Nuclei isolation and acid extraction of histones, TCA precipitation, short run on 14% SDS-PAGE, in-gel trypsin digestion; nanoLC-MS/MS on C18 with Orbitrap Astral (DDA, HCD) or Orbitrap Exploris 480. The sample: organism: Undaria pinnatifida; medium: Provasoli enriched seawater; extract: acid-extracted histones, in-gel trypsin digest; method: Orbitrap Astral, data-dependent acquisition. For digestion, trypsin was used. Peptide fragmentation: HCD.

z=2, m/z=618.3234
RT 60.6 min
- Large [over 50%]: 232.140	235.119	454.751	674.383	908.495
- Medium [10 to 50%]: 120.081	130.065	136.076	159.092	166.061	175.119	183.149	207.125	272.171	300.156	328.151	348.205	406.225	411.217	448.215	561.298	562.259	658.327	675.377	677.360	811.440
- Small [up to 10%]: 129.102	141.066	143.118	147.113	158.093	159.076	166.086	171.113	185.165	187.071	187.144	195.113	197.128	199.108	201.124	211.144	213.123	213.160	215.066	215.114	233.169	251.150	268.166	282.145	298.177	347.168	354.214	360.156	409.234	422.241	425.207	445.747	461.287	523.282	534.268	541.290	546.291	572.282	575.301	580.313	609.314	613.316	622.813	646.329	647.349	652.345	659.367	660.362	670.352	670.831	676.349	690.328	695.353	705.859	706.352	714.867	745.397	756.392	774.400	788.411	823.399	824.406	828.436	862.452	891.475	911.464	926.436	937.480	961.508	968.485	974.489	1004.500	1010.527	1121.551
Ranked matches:
* [+27.9949]-EGLPHLITDGR - good
Molecular formula: C53H86N16O18 | Monoisotopic mass: 1234.6306 Da | Error: +1.3 ppm | Bonds covered: 9 of 10 | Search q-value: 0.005
Peaks accounted for: y1+ at 175.119, y2+ at 232.140, y3+ at 347.168, y4+ at 448.215, y5+ at 561.298, y6+ at 674.383, y7+ at 811.440, y7++ at 406.225, y8+ at 908.495, y8++ at 454.751, b2+ at 215.066, b3+ at 328.151, b4+ at 425.207, b5+ at 562.259, b9+ at 1004.500, y1-NH3+ at 158.093, y2-NH3+ at 215.114, y8-NH3+ at 891.475, y8-H2O++ at 445.747, a2+ at 187.071, a3+ at 300.156, a5+ at 534.268, prec-H2O++ at 609.314, int(GL-CO) at 143.118, int(GL) at 171.113, int(LP-CO) at 183.149, int(PH-CO) at 207.125, int(LP) at 211.144, int(PH) at 235.119, int(HL) at 251.150, int(GLP) at 268.166, int(LPH) at 348.205, int(LPHL) at 461.287, int(PHLITD) at 677.360